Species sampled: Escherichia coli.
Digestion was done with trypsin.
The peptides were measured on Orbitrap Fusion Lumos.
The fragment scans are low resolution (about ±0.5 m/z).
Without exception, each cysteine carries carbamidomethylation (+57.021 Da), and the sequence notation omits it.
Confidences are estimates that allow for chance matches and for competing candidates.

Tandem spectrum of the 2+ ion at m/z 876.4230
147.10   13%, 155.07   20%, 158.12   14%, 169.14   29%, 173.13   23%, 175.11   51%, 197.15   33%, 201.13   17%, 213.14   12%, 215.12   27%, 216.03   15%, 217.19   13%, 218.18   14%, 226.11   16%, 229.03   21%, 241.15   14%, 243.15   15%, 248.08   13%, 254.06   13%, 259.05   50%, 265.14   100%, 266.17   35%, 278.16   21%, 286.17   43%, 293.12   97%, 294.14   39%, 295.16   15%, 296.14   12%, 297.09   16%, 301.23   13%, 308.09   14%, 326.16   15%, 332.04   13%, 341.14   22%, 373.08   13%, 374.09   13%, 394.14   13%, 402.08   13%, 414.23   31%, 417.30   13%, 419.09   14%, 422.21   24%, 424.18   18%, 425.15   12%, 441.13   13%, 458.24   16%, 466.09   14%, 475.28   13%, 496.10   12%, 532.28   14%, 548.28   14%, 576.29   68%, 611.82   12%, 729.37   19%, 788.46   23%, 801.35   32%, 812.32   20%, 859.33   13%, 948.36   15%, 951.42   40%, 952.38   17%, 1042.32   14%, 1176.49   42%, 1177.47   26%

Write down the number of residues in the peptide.
The peptide is 15 residues long.

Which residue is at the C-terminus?
R, arginine.

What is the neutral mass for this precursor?
1750.831 Da = 2 × (m/z − 1.00728).

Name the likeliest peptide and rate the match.
1. VEGMLRDYPDTQATR | firm

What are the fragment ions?
- y1, 175.11
- a2, 201.13
- b2, 229.03
- b3, 286.17
- b4, 417.30
- y4-17, 458.24
- y4, 475.28
- y5, 576.29
- y10^2+, 611.82
- y7, 788.46
- b7, 801.35
- y8, 951.42
- y8 13C, 952.38
- b10, 1176.49
- b10 13C, 1177.47

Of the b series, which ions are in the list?
b2, b3, b4, b7 and b10.

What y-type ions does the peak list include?
y1, y4, y5, y7, y8 and y10.